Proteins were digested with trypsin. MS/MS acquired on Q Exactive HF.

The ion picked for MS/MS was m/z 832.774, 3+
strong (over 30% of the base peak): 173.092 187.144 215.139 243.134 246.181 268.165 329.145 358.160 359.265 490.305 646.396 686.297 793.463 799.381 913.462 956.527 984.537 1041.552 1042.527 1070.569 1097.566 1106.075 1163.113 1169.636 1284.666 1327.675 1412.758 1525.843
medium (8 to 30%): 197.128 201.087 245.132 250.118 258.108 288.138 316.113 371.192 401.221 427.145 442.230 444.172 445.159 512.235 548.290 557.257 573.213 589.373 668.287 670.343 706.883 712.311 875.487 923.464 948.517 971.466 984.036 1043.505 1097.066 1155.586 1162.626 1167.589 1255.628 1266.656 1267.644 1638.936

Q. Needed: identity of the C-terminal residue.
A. Lysine, K.

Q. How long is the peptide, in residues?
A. 22 residues in total.

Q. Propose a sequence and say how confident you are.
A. ATIEDAEQLLKDVNYFGVMLVK [99%]

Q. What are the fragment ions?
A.
173.09: b2+
187.14: internal-TI-CO
197.13: internal-TI-H2O
201.09: internal-AE
215.14: internal-TI
243.13: internal-IE
245.13: internal-ML
246.18: y2+
258.11: internal-EQ
268.17: b3-H2O+
288.14: internal-GVM
316.11: internal-EDA
329.15: internal-AEQ
358.16: internal-IED
359.27: y3+
371.19: internal-EQL
401.22: internal-GVML
442.23: internal-AEQL
444.17: internal-DAEQ
445.16: internal-EDAE
490.31: y4+
512.24: b5-H2O+
589.37: y5+
646.40: y6+
706.88: y12++
712.31: b7-H2O+
793.46: y7+
875.49: y15-NH3++
948.52: y16++
956.53: y8+
971.47: b9+
984.04: y17++
984.54: y17++ 13C
1041.55: y18++
1070.57: y9+
1097.07: y19-H2O++
1097.57: y19-NH3++
1106.08: y19++
1169.64: y10+
1266.66: y11-H2O+
1267.64: y11-NH3+
1284.67: y11+
1327.68: b12+
1412.76: y12+
1525.84: y13+
1638.94: y14+